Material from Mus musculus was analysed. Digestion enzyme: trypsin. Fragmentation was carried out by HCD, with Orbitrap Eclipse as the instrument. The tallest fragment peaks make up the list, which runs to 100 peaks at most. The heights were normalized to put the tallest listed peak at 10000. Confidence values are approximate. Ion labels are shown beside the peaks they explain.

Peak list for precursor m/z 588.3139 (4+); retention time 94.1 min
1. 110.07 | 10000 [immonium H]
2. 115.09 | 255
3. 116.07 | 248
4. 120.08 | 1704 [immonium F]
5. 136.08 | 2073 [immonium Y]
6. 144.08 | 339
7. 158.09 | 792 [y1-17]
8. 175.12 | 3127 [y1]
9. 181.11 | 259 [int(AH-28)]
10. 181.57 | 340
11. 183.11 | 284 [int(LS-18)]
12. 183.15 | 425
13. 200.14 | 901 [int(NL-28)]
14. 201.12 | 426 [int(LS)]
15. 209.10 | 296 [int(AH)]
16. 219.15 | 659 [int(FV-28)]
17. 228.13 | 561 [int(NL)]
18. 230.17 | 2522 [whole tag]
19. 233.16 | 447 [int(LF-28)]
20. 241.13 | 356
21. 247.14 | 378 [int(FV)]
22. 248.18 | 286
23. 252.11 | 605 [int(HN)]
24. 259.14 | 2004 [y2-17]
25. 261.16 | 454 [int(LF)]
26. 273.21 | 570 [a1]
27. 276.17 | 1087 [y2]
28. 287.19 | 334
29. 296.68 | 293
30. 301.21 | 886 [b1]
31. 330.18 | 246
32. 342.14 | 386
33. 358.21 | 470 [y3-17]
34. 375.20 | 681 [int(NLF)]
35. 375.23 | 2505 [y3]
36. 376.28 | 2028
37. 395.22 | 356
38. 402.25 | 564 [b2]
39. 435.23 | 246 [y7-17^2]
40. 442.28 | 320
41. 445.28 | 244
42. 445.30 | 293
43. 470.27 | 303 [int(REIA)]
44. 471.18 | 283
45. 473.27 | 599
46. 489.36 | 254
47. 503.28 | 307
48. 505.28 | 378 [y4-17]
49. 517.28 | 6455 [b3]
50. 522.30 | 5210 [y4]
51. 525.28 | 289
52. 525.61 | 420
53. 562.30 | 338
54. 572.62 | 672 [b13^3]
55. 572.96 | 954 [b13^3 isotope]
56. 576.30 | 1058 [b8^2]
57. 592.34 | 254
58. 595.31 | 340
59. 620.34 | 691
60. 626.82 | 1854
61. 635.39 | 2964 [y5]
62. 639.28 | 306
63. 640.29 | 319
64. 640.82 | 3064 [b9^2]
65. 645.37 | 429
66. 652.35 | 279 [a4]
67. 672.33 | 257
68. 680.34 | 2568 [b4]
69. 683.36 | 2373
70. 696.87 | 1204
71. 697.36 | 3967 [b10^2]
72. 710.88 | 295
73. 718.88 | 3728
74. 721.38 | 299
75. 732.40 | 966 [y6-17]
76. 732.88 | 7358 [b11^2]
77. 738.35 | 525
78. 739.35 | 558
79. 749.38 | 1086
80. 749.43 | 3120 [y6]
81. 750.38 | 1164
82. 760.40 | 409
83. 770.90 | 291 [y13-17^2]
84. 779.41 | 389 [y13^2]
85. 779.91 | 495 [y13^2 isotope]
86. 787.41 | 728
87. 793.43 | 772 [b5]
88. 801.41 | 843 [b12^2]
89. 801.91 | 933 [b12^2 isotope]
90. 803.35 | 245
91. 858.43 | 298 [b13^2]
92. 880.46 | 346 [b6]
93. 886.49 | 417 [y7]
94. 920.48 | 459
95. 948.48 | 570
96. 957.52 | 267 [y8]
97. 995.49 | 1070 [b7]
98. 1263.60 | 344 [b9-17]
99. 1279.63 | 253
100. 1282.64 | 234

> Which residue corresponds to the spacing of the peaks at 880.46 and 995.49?
Observed difference: 115.03. Matching residue: aspartate (D). Residue mass: 115.03.

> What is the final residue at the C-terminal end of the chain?
R (arginine).

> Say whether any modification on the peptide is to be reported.
Yep: a TMT 6/10/11-plex tag on the N-terminus.

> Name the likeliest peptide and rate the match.
(+229.16)-ATDYLSDREIAHNLFVTR 99%

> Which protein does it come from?
GDP-D-glucose phosphorylase 1 (Gdpgp1, Q3TLS3), residues 277 to 294.

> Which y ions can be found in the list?
y1, y2, y3, y4, y5, y6, y7, y8 and y13.

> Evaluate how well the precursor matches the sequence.
The error is -0.6 ppm relative to the theoretical m/z of 588.3143.